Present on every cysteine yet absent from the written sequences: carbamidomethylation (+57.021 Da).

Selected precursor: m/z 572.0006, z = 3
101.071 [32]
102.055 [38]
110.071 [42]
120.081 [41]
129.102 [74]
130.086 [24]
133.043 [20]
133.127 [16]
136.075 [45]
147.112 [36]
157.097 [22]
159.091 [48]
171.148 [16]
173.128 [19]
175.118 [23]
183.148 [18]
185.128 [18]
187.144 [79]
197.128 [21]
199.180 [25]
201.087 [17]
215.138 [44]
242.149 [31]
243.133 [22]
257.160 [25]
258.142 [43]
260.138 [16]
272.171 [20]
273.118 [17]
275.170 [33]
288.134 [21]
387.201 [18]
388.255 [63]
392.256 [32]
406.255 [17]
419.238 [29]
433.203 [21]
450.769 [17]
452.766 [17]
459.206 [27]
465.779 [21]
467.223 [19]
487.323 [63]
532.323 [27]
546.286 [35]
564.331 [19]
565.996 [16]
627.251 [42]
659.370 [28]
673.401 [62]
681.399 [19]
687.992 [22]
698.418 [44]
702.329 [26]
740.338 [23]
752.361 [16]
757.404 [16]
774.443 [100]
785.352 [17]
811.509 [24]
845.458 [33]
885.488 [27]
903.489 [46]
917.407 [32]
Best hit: KKQLAELETWVIQK
Match confidence: 99%
Modifications: none
Mass error: -1.5 ppm
Order not fixed by the main ion series: Q3-E6
Peak assignments: y6 at 774.443, b2++ at 129.102, y4 at 487.323, y3 at 388.255, y5 at 673.401, Imm-W at 159.091, y7 at 903.489, b6 at 698.418, y2-NH3 at 258.142, Imm-E at 102.055, y1 at 147.112, y2 at 275.170, Imm-Q at 101.071, y7-H2O at 885.488, y2-H2O at 257.160, y1-NH3 at 130.086, b7 at 811.509, int. TWV at 387.201, b7++ at 406.255, precursor-H2O+++ at 565.996

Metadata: organism=Homo sapiens. Experimental condition: extract: whole proteome; method: triplex SILAC (light/medium/heavy), basic reversed-phase fractionation, Q Exactive; silac mix: light lenalidomide 1 uM, medium lenalidomide 10 uM, heavy DMSO; fraction: 12. The protein sample was treated with trypsin for digestion. Fragmentation: HCD.